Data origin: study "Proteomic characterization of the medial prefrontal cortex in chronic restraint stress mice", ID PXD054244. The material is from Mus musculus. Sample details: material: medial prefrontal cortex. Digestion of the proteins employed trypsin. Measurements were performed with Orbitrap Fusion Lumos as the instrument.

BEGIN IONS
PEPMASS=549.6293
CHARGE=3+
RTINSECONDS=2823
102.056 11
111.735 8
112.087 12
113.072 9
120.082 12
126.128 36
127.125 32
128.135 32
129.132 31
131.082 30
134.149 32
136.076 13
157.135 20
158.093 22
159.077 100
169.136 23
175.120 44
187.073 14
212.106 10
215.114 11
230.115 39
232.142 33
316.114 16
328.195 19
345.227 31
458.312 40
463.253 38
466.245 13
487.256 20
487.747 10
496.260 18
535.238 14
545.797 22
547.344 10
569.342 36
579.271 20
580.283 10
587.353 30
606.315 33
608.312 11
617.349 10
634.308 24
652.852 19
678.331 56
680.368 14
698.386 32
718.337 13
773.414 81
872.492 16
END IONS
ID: TGAIVDVPVGEELLGR plus a sodium ion in place of a proton (+21.982 Da), site not determined (prob. 90%)
Protein's organism: Mus musculus | Observed mass: 1645.866 Da
Interpreted peaks: 175.120 (y1); 232.142 (y2); 345.227 (y3); 458.312 (y4); 587.353 (y5); 773.414 (y7); 872.492 (y8); 652.852 (y12 2+); 159.077 (b2); 230.115 (b3); 579.271 (b6); 158.093 (y1-NH3); 215.114 (y2-NH3); 328.195 (y3-NH3); 569.342 (y5-H2O); 698.386 (y6-H2O); 212.106 (b3-H2O); 131.082 (a2); 187.073 (int. GE); 316.114 (int. GEE); 102.056 (imm(E)); 112.087 (imm(R-NH3))